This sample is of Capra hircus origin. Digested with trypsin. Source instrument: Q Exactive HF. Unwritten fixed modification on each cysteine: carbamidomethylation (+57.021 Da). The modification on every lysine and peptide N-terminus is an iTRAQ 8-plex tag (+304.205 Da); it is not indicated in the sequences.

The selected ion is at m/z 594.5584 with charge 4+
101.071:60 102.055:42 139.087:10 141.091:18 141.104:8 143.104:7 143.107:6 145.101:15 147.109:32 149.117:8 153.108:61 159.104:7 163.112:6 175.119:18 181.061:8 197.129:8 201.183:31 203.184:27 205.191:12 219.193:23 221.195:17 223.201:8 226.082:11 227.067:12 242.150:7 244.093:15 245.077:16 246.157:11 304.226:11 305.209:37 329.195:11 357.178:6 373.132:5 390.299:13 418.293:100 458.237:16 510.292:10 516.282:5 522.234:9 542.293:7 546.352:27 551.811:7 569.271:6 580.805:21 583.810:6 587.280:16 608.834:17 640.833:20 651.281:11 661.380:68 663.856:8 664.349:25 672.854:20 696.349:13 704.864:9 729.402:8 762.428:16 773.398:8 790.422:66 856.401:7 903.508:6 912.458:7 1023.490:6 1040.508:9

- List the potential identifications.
  LQDEIQNM(ox)KEEM(ox)AR [firm]

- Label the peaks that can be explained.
  y1 = 175.119; y2 = 246.157; y4 = 522.234; y5 = 651.281; y6^2 = 542.293; b1 = 418.293; b2 = 546.352; b3 = 661.380; b4 = 790.422; b5 = 903.508; y3-CH4SO = 329.195; y4-CH4SO = 458.237; y5-CH4SO = 587.280; y6-CH4SO^2 = 510.292; b4-NH3 = 773.398; a1 = 390.299; a4 = 762.428; internal QDE = 373.132; imm. Q = 101.071; imm. E = 102.055

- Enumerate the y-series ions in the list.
  y1, y2, y4, y5 and y6.